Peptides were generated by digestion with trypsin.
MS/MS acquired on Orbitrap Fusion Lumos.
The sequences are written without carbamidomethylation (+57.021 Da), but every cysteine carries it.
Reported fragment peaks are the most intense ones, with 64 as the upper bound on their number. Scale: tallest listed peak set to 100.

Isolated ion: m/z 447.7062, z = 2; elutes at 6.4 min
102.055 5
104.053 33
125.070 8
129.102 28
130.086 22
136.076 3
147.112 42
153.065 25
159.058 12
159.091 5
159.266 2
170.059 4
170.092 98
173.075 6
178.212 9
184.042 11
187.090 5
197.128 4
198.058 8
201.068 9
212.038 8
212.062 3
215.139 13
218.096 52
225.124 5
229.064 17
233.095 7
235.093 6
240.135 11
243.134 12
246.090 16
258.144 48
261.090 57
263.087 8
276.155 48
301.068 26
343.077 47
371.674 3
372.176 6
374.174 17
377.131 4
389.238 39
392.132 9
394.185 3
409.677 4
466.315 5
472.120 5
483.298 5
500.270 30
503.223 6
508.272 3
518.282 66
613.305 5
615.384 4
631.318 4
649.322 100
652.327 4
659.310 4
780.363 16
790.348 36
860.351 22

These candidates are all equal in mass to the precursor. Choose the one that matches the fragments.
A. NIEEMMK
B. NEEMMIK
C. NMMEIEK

C. Totals of matched b and y ions: 2 for A, 2 for B and 8 for C.

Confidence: confident, 99%
Annotation: y5 649.322; y4 518.282; int. ME 261.090; a2 218.096; y2 276.155; y2-18 258.144; y1 147.112; y3 389.238; immonium M 104.053; y4-18 500.270; y1-18 129.102; y1-17 130.086; b2-17 229.064; int. MEI 374.174; y6 780.363; b2 246.090; int. EI-28 215.139; int. EI 243.134; int. MME 392.132; int. MM 263.087; int. ME-28 233.095; int. MM-28 235.093; int. EIE 372.176; int. EI-18 225.124; immonium E 102.055; b3 377.131